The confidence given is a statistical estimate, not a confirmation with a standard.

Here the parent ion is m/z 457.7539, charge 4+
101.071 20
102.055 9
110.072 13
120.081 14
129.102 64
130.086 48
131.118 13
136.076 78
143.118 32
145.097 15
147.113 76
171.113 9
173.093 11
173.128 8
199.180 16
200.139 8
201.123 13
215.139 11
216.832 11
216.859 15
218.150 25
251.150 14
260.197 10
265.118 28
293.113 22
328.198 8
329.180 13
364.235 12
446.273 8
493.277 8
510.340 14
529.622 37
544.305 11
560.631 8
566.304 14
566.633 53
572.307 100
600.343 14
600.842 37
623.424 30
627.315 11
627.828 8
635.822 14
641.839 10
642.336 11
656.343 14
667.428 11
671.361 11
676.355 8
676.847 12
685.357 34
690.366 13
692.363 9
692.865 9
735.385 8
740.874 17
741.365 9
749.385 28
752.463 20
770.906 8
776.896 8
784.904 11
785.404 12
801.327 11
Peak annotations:
572.307,y14^3
147.113,y1
129.102,y1-H2O
130.086,y1-NH3
529.622,y13^3
218.150,y2
101.071,immonium Q
329.180,y3-NH3
201.123,y2-NH3
642.336,b10^2 iso1
641.839,b10^2
102.055,immonium E
692.865,b11^2 iso1
692.363,b11^2
328.198,y3-H2O
200.139,y2-H2O
Shortlist:
  LQERLDRLEETVQAK, good, 90%
Mass error: +0.8 ppm
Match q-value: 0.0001
Organism: Mus musculus

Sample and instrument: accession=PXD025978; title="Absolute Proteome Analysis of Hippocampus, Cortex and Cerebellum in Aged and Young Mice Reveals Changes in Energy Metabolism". Taxonomy: Mus musculus. Sample conditions: strain: C57BL/10J; extract: SDS lysate, MED FASP LysC and trypsin digest. Enzyme: trypsin. MS2 spectra: HCD, acquired on Q Exactive HF.